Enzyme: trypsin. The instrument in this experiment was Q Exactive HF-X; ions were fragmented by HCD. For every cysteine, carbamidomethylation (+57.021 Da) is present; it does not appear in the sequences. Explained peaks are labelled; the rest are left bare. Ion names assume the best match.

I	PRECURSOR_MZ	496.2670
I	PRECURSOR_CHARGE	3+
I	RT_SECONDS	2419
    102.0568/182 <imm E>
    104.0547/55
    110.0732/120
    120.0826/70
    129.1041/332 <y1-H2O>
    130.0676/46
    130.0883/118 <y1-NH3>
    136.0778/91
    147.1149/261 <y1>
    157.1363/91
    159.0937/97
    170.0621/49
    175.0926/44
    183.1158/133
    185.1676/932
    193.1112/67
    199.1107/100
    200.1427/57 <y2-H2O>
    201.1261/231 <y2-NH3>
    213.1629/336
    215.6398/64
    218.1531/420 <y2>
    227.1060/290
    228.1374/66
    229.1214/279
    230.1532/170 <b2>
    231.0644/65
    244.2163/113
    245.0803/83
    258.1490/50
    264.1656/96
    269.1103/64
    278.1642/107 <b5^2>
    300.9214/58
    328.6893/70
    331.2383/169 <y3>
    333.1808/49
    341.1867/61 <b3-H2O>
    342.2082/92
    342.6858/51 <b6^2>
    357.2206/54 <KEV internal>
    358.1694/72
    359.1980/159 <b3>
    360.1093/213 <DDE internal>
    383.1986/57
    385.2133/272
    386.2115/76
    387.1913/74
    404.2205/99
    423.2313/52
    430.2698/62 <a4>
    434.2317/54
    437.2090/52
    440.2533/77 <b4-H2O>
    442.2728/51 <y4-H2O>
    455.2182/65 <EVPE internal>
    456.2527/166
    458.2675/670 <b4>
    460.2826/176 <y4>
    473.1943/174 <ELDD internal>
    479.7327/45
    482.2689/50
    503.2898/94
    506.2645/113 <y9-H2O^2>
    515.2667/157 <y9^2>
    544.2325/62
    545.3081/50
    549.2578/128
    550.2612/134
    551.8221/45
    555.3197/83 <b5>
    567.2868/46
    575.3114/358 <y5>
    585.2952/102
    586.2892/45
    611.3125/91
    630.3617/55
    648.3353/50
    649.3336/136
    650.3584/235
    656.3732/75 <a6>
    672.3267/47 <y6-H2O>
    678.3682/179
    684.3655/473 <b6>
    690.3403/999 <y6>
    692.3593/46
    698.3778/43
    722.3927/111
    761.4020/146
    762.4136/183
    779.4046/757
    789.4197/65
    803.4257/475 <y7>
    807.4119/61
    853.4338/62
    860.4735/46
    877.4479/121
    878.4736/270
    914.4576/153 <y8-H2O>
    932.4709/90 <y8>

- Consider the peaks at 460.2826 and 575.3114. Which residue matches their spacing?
  The two peaks differ by 115.0288; this matches aspartate (D), residue mass 115.0269.

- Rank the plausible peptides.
  TKEVPELDDELAK
ID confidence: firm, 99%

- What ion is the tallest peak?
  The identity of the m/z 690.3403 peak is y6: the last 6 residues (DDELAK), charge 1+.

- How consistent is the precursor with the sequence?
  The calculated m/z equals 496.2594; accordingly, the error equals +15.4 ppm.

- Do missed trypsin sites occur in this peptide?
  1, namely after K2.